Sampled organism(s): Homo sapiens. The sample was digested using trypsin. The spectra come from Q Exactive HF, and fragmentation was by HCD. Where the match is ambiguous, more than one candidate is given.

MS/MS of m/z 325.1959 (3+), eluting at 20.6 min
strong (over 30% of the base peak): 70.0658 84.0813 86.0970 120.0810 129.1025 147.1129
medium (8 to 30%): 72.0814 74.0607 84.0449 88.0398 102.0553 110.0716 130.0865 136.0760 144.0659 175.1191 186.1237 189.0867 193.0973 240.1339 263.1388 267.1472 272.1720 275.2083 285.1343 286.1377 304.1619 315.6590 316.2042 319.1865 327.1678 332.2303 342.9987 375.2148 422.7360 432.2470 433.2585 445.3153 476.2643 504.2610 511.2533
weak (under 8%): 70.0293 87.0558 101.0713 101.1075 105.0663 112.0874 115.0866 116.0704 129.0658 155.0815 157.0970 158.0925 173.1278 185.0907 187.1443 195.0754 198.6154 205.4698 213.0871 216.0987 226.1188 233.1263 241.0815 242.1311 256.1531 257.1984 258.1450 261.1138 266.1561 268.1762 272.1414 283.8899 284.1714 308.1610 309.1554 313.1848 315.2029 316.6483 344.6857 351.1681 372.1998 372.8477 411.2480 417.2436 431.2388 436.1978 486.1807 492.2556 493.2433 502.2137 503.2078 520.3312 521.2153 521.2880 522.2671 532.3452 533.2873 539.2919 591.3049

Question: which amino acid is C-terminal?
That is lysine (K).

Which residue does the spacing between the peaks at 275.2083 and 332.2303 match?
Spacing 57.0220 -> glycine (G), residue mass 57.0215.

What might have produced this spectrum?
EKSPSLGKK
Certainty: very strong

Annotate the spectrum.
70.0658 -> imm. P | 74.0607 -> y1^2 | 84.0449 -> imm. E-18 | 84.0813 -> imm. K-17 | 86.0970 -> imm. L/I | 101.1075 -> imm. K | 102.0553 -> a1 | 129.1025 -> y1-18 | 130.0865 -> y1-17 | 147.1129 -> y1 | 240.1339 -> b2-18 | 257.1984 -> y2-18 | 258.1450 -> b2 | 275.2083 -> y2 | 313.1848 -> internal KSP | 315.2029 -> y6^2 | 327.1678 -> b3-18 | 332.2303 -> y3 | 445.3153 -> y4 | 511.2533 -> b5-18 | 532.3452 -> y5

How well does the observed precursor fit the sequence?
m/z calculated: 325.1941. Resulting error: +5.6 ppm.

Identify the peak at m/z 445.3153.
For m/z 445.3153, the assignment is y4: the last 4 residues (LGKK), charge 1+.

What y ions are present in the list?
y1, y2, y3, y4, y5 and y6.